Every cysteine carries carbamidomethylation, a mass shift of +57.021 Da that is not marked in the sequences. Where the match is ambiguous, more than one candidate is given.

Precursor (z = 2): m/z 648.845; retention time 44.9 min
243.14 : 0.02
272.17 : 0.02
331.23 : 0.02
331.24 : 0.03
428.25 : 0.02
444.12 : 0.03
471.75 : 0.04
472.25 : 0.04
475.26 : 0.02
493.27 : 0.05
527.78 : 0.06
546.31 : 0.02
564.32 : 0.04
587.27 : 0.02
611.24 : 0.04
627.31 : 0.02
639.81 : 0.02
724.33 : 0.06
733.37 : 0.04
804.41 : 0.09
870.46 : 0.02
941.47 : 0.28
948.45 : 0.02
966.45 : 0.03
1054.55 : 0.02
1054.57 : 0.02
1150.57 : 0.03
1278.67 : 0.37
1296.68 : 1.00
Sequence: ELIHAEASDLAK - 99%
Calculated mass: 1295.6721 Da
Matched intensity: 71%
Backbone bonds with an ion: 6 of 11
Observed mass: 1295.675 Da
Peak identities: b2 (243.14) | y3 (331.24) | y4-18 (428.25) | b4-18 (475.26) | b4 (493.27) | y10^2 (527.78) | b5-18 (546.31) | b5 (564.32) | y7 (733.37) | y8 (804.41) | y9 (941.47) | b9-18 (948.45) | b9 (966.45) | y10 (1054.55) | b11 (1150.57) | precursor (1296.68)

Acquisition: The proteins underwent trypsin digestion. Run on timsTOF HT.